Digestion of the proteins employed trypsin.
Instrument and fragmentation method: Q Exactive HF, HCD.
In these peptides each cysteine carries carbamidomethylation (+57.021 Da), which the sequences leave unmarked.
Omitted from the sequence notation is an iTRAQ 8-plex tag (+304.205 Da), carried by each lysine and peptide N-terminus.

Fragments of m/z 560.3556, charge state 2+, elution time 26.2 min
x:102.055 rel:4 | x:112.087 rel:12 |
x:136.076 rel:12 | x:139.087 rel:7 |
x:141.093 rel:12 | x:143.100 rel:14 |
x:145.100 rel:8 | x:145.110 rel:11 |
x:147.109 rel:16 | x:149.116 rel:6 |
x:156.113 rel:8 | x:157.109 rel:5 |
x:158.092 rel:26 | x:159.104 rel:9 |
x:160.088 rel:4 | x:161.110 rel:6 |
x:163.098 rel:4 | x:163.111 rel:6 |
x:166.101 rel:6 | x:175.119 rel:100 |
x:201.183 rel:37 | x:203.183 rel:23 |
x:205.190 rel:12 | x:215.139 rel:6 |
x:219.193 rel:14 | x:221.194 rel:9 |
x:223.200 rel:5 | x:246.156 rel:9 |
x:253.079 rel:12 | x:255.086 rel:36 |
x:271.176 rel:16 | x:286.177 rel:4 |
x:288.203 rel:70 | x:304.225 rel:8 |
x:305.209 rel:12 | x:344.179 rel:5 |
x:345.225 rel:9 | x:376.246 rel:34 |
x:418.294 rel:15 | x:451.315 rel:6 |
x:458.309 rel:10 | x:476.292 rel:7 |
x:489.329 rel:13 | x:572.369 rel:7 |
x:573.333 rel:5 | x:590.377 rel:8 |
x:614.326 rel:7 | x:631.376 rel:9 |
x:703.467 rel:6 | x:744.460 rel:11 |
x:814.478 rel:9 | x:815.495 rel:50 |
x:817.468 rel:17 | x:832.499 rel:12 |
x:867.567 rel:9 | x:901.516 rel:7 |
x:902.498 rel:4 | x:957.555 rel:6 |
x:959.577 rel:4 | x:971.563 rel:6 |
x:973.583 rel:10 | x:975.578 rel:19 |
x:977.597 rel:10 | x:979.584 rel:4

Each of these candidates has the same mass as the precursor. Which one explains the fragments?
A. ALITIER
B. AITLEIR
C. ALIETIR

The answer is AITLEIR, option B.

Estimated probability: 99%
Interpreted peaks:
* 175.119 = y1
* 288.203 = y2
* 631.376 = y5
* 744.460 = y6
* 376.246 = b1
* 489.329 = b2
* 590.377 = b3
* 703.467 = b4
* 832.499 = b5
* 157.109 = y1-H2O
* 158.092 = y1-NH3
* 271.176 = y2-NH3
* 572.369 = b3-H2O
* 344.179 = int. TLE
* 102.055 = immonium E
* 112.087 = immonium R-NH3